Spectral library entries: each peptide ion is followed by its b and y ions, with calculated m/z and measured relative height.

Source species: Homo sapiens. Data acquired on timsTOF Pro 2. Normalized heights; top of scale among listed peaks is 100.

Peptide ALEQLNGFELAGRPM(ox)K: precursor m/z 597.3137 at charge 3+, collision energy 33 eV
294.15 (65%) "y2" / 314.17 (50%) "b3" / 391.20 (44%) "y3" / 442.23 (77%) "b4" / 532.78 (47%) "y9^2"
561.29 (38%) "y10^2" / 604.32 (59%) "y5" / 674.86 (78%) "y12^2" / 675.36 (100%) "y6" / 700.37 (47%) "b13^2"
738.89 (64%) "y13^2" / 788.44 (69%) "y7" / 803.41 (60%) "y14^2" / 917.49 (42%) "y8"

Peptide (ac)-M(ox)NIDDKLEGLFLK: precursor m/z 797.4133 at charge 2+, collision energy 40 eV
260.20 (49%) "y2" / 407.27 (80%) "y3" / 417.18 (39%) "b3" / 577.37 (89%) "y5" / 706.41 (100%) "y6"
819.50 (65%) "y7" / 947.59 (55%) "y8" / 1074.48 (25%) "b9" / 1177.65 (72%) "y10"

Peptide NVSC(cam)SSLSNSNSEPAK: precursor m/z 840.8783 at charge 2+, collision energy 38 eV
461.18 (54%) "b4" / 531.28 (65%) "y5" / 548.21 (47%) "b5" / 748.33 (53%) "b7" / 835.36 (75%) "b8"
846.40 (100%) "y8" / 933.43 (32%) "y9"

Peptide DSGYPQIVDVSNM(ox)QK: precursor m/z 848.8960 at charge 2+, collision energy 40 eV
260.09 (45%) "b3" / 423.15 (50%) "b4" / 520.20 (68%) "b5" / 536.25 (56%) "y4" / 623.28 (100%) "y5"
648.26 (67%) "b6" / 722.35 (44%) "y6" / 761.35 (30%) "b7" / 837.38 (64%) "y7" / 860.41 (46%) "b8"
936.45 (57%) "y8" / 975.44 (77%) "b9" / 1049.53 (45%) "y9" / 1074.51 (6%) "b10" / 1177.59 (23%) "y10"
1274.64 (39%) "y11"

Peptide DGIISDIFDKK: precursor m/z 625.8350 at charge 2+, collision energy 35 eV
275.21 (69%) "y2" / 286.14 (100%) "b3" / 537.30 (67%) "y4" / 650.39 (43%) "y5" / 765.41 (48%) "y6"
852.45 (46%) "y7" / 861.44 (11%) "b8" / 965.53 (65%) "y8"